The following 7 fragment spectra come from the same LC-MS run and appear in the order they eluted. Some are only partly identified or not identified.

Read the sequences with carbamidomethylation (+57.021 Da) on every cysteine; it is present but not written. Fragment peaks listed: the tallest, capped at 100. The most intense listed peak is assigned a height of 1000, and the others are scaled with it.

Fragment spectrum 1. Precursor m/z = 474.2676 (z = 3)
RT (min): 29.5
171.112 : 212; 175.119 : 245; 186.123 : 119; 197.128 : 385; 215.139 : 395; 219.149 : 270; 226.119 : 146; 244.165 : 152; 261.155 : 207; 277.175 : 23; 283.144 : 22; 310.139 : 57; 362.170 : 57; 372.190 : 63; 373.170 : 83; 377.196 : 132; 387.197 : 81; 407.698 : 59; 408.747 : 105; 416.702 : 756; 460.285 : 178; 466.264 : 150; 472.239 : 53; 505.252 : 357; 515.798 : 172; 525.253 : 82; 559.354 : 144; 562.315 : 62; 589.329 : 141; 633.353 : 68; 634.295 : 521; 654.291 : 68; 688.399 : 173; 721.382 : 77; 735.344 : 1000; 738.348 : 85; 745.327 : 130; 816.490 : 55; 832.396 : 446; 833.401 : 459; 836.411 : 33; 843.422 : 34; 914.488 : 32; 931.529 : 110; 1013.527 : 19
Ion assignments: 215.139 is a2, 261.155 is y2, 460.285 is y4, 688.399 is y6, 515.798 is y9(2+), 466.264 is y8(2+), 559.354 is y5, 589.329 is y10(2+), 931.529 is y8, 408.747 is y7(2+), 373.170 is DKE internal, 372.190 is b3-H2O, 362.170 is FVD internal, 816.490 is y7, 472.239 is b8-NH3(2+), 843.422 is b7-H2O, 914.488 is y8-NH3, 1013.527 is b9-H2O
Putative IDs:
1. EIFVDKEVAKNK picked at isotope +1: 0.99

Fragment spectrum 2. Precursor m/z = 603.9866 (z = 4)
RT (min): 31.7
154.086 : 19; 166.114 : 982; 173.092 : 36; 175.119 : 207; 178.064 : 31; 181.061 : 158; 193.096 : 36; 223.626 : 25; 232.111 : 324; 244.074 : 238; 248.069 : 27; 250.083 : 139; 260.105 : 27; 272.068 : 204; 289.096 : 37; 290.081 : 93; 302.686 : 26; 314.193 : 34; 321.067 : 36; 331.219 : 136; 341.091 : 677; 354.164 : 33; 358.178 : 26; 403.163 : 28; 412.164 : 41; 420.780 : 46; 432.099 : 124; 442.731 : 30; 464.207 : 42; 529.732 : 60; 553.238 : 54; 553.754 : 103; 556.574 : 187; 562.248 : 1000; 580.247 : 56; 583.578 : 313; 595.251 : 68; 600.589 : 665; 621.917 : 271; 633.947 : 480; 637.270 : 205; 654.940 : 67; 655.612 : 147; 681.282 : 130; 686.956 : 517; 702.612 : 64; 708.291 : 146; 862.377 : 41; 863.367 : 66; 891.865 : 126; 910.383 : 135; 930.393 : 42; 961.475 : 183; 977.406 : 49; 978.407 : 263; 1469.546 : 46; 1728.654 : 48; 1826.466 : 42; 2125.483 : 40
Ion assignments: 166.114 is y2(2+), 583.578 is y14(3+), 621.917 is y15(3+), 175.119 is y1, 637.270 is y10(2+), 272.068 is b2-H2O, 708.291 is y17(3+), 331.219 is y2, 910.383 is y7-NH3, 432.099 is b3-H2O, 290.081 is b2, 654.940 is y16(3+), 529.732 is y8(2+), 580.247 is y9(2+), 464.207 is y7(2+), 314.193 is y2-NH3, 354.164 is y5(2+), 223.626 is y3(2+)
Putative IDs:
1. ECCVDGM[Oxidation]RDNTMGYTCDRR picked at isotope +1: 0.99

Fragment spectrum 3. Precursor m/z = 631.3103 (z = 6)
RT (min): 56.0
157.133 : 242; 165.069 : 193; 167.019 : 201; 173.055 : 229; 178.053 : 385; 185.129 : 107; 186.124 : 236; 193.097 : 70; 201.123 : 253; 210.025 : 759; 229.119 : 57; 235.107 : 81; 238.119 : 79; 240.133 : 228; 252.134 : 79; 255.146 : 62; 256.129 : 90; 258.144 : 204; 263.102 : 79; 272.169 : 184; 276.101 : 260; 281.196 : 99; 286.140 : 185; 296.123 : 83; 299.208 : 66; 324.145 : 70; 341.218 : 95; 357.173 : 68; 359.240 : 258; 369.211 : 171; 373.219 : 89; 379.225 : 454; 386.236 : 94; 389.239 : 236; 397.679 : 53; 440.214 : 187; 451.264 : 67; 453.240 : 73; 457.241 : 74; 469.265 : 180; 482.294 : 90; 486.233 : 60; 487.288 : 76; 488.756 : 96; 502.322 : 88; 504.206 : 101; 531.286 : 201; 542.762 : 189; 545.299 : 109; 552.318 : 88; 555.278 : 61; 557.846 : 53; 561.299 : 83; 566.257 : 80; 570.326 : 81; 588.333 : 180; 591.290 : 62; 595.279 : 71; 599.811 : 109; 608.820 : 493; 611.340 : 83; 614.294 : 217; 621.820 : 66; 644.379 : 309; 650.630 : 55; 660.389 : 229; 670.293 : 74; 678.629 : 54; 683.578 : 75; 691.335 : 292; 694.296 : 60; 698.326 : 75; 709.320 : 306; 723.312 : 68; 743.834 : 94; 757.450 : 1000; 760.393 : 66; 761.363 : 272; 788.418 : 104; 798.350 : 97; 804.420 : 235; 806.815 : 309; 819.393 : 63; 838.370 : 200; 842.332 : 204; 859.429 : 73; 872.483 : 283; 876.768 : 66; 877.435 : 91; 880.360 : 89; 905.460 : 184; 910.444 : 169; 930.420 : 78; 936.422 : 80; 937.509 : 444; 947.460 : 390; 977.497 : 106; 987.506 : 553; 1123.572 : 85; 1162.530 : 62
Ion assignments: 757.450 is y7, 379.225 is y7(2+), 389.239 is y3, 186.124 is b2, 660.389 is y6, 258.144 is y2-H2O, 588.333 is b6, 369.211 is b4-NH3, 910.444 is y23(3+), 788.418 is y14(2+), 281.196 is b3-H2O, 386.236 is b4, 482.294 is PSALL internal, 256.129 is PSA internal, 502.322 is y4, 611.340 is y16(3+), 570.326 is b6-H2O, 238.119 is PSA-H2O internal, 487.288 is b5, 299.208 is b3, 876.768 is y22(3+), 650.630 is b17(3+)
Putative IDs:
1. GKISTTEN[Deamidated]GYTCQHWNAQKPHNHGYIPSALLEK picked at isotope +2: 0.65
2. GKISTTENGYTCQHWN[Deamidated]AQKPHNHGYIPSALLEK picked at isotope +2: 0.10

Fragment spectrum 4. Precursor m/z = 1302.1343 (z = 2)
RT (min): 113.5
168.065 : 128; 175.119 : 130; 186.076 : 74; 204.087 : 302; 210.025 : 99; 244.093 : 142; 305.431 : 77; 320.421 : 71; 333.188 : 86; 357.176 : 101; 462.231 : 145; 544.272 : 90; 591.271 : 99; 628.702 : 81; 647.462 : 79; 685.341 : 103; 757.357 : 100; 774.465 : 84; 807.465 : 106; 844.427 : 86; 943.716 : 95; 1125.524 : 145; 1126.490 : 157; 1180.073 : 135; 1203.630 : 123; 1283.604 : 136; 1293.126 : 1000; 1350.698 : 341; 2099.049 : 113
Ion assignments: 1293.126 is parent-NH3(2+), 462.231 is y4, 244.093 is b2, 175.119 is y1, 357.176 is b3, 591.271 is y5, 333.188 is y3
Putative IDs:
1. NEIASEISALQEQLEAREEESAR picked at isotope +1: 0.90

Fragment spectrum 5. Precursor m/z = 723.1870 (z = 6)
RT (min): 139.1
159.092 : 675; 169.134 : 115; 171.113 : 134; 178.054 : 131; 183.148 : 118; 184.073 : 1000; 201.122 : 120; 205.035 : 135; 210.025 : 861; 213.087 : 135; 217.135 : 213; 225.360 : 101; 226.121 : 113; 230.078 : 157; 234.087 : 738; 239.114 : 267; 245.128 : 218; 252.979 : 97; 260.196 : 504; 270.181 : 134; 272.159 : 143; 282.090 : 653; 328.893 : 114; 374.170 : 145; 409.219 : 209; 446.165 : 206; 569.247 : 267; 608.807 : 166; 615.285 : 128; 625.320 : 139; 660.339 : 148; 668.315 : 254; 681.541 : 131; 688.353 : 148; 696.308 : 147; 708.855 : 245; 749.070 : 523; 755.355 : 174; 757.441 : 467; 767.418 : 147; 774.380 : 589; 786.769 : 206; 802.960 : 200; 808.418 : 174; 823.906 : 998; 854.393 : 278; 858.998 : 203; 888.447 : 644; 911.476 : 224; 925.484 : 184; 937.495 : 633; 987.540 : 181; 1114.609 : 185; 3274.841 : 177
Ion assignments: 823.906 is y16(2+), 159.092 is imm. W, 937.495 is y18(2+), 774.380 is y15(2+), 708.855 is y14(2+), 608.807 is y12(2+), 230.078 is b2, 272.159 is LTG internal, 625.320 is y18(3+), 270.181 is GLV internal, 615.285 is y7-NH3
Putative IDs:
1. NDDGSYGAWTHHPTSYWLTGLVVKVMSLVAERENAGGGEK picked at isotope +2: 0.60

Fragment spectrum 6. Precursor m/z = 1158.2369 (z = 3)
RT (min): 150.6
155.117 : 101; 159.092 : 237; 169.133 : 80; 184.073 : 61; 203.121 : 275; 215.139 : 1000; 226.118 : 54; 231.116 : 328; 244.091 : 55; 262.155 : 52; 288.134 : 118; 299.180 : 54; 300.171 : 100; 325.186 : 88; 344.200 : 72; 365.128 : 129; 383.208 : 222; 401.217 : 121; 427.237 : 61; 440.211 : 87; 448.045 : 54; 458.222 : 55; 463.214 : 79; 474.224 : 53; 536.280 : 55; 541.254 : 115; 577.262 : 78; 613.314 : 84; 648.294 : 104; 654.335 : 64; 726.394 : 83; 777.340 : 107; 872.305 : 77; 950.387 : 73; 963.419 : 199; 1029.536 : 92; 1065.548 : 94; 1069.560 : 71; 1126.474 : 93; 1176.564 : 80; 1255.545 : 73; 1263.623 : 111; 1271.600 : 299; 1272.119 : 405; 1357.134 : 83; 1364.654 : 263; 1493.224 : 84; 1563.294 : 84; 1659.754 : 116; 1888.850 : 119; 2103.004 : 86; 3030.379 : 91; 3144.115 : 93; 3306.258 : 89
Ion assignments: 231.116 is b2, 1271.600 is y21(2+), 203.121 is a2, 1364.654 is y22(2+), 159.092 is imm. W, 383.208 is WPV internal, 963.419 is y8, 401.217 is LTW internal, 1888.850 is y15, 1659.754 is y13, 777.340 is y7, 648.294 is y6, 1126.474 is y9, 325.186 is PVQ internal, 440.211 is PVQD internal, 2103.004 is y17, 613.314 is b5-H2O, 726.394 is b6-H2O, 463.214 is y4, 577.262 is y5, 344.200 is b3, 427.237 is b4-H2O, 458.222 is QDTI internal
Putative IDs:
1. VMLTWLWPVQDTITKYELQYWEANSDNK picked at isotope +1: 0.90

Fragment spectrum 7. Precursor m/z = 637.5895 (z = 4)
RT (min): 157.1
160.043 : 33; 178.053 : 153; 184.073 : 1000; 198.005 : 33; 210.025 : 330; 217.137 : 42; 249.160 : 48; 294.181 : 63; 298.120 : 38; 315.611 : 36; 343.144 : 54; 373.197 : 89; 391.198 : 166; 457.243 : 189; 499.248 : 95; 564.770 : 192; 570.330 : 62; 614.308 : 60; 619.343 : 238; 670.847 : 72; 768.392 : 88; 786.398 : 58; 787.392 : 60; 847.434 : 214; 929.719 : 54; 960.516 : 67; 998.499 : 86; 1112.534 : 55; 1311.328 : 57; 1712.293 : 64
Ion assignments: 847.434 is y6, 564.770 is b10(2+), 457.243 is y3, 391.198 is LNY internal, 499.248 is b9(2+), 768.392 is b7-H2O, 670.847 is b12(2+), 960.516 is y7, 294.181 is y2, 570.330 is y4, 614.308 is b11(2+), 786.398 is b7, 343.144 is PNM internal
Putative IDs:
1. ESLKNVDPNMVLMLLNYLYFK picked at isotope +3: 0.99

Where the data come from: Species: Salmo salar. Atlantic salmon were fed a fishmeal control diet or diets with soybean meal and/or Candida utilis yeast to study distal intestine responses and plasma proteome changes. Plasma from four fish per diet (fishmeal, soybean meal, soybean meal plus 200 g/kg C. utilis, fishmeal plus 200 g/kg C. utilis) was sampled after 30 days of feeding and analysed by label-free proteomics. Sample conditions: material: blood plasma. Proteins were subjected to digestion with trypsin. Recorded on Q Exactive.